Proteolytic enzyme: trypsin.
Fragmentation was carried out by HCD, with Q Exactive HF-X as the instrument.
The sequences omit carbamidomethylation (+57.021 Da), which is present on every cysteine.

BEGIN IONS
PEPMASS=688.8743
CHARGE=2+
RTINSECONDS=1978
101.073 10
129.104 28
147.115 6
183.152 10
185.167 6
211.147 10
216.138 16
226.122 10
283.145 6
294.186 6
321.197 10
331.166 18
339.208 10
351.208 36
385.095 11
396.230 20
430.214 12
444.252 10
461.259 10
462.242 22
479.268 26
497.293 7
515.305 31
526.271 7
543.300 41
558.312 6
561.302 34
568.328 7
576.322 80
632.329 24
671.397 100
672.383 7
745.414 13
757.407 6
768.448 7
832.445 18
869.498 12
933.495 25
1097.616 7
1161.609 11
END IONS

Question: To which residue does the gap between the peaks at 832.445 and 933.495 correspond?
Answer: The distance between the peaks is 101.050, which fits the residue mass of threonine (T), 101.048.

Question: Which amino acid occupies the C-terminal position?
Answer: Arginine, R.

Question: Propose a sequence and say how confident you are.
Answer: {"SKDITSIAPAM[Oxidation]AR": "secure"}

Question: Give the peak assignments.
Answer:
- 933.495: y9
- 632.329: b6
- 331.166: b3
- 832.445: y8
- 216.138: b2
- 745.414: b7
- 869.498: y9-CH4SO
- 1161.609: y11
- 444.252: b4
- 497.293: y5-CH4SO
- 768.448: y8-CH4SO
- 568.328: y6-CH4SO
- 1097.616: y11-CH4SO

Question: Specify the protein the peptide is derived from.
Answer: Pyruvate carboxylase (CNY62_02285, A0A1D2LTM3, Brochothrix thermosphacta), residues 553 to 565 (not unique: other genes encoding it, 1).

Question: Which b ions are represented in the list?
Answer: b2, b3, b4, b6 and b7.